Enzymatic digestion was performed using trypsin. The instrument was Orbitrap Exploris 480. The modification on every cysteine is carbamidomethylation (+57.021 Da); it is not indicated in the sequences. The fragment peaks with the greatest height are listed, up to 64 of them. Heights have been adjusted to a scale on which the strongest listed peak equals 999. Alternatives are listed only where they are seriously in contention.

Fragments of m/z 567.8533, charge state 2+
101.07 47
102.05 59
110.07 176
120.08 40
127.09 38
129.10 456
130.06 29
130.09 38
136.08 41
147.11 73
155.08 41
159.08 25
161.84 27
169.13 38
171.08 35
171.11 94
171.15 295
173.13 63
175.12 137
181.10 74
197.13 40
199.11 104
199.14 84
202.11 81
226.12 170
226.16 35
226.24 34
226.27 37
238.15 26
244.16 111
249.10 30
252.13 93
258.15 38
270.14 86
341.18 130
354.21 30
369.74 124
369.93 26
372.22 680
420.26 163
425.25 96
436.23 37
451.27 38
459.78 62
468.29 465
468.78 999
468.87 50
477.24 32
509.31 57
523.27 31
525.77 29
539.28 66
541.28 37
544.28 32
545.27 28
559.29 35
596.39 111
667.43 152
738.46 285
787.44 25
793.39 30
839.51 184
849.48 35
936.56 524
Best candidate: VVPTAAKPPVR
Confidence: confident
Formula: C52H91N15O13
Share of listed intensity explained: 66%
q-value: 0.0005
Measured neutral mass: 1133.692 Da
Ions assigned: 175.12 = y1, 468.29 = y4, 596.39 = y5, 738.46 = y7, 369.74 = y7²⁺, 839.51 = y8, 420.26 = y8²⁺, 936.56 = y9, 468.78 = y9²⁺, 199.14 = b2, 354.21 = y3-NH3, 451.27 = y4-NH3, 459.78 = y9-H2O²⁺, 171.15 = a2, 169.13 = internal VP-CO, 171.11 = internal PT-CO, 181.10 = internal PT-H2O, 197.13 = internal VP, 199.11 = internal PT, 226.16 = internal KP, 252.13 = internal PTA-H2O, 270.14 = internal PTA, 341.18 = internal PTAA, 372.22 = internal TAAK